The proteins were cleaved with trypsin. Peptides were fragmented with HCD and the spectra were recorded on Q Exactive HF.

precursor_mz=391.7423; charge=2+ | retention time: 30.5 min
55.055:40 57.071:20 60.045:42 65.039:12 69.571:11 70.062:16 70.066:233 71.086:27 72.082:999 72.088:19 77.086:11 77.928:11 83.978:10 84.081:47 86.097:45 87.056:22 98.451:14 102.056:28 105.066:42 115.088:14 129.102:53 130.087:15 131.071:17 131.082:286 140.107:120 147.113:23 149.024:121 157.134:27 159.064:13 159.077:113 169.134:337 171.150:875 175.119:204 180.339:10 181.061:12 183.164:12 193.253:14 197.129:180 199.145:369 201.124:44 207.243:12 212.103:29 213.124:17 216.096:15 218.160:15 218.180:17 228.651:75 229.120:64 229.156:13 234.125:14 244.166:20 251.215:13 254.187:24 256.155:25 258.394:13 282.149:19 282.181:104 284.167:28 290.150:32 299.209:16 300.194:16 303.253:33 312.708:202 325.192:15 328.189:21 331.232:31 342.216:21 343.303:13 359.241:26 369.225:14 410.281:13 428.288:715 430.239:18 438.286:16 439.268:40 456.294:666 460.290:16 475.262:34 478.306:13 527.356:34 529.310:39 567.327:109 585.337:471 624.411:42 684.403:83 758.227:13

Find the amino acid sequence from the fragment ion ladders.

Given a precursor m/z of 391.7423 and a charge of 2+, the neutral mass equals 781.470 Da.

y ions, from the C-terminus, starting at water plus a proton (19.018):
y1 147.113: +128.095 = K
y(n) 331.232: +184.119 = a gap that may be A + L/I (this step gives no order)
y(n) 428.288: +97.056 = P
y(n) 527.356: +99.068 = V
y(n) 624.411: +97.055 = P
From the final y ion to the full peptide (MH+): 158.07 = a gap that may be A + S, or G + T (this step gives no order)

These singly charged ions give only part of the sequence: [158.07 Da]PVP[184.119 Da]K.

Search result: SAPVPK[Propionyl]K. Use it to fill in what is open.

158.07 Da is SA, whose residues add up to 158.069.
184.119 Da is K[Propionyl], whose residues add up to 184.121.
Calculated mass 781.470 Da; observed 781.470 Da.

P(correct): 90%
Interpreted peaks: 60.045 [a1]; 70.066 [immonium P]; 72.082 [immonium V]; 84.081 [immonium K-17]; 129.102 [y1-18]; 130.087 [y1-17]; 131.082 [a2]; 147.113 [y1]; 159.077 [b2]; 312.708 [y5^2]; 331.232 [y2]; 428.288 [y3]; 478.306 [PVPK[Propionyl] internal]; 527.356 [y4]; 624.411 [y5]